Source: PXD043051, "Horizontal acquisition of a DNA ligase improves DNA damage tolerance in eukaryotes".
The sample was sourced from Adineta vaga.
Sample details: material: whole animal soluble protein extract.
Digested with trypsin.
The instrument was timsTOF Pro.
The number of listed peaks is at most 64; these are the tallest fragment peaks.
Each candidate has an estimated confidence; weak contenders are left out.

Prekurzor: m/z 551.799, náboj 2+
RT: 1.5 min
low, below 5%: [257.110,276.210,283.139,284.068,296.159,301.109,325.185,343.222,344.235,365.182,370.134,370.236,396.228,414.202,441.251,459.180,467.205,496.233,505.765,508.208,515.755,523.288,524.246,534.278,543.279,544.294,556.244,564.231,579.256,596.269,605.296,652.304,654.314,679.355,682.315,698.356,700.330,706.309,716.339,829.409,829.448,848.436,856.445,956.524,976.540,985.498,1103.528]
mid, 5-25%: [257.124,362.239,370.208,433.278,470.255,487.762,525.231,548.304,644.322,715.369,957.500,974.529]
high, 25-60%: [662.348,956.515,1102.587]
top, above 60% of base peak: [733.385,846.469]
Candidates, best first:
#1 GAQLANDASKK 99%
Modified residues: none; Matched intensity: 75%; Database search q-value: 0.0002; Precursor neutral mass: 1101.583 Da; Order not fixed by the main ion series: S9-K11
Peaks accounted for: 733.385 = y7 | 846.469 = y8 | 662.348 = y6 | 1102.587 = precursor | 956.515 = y9-H2O | 957.500 = y9-NH3 | 715.369 = y7-H2O | 974.529 = y9 | 433.278 = y4 | 548.304 = y5 | 257.124 = b3 | 370.208 = b4 | 362.239 = y3 | 487.762 = y9^2+ | 829.448 = y8-NH3 | 543.279 = precursor-NH3^2+ | 523.288 = y10^2+ | 344.235 = y3-H2O | 414.202 = internal LAND | 441.251 = b5 | 652.304 = b7-H2O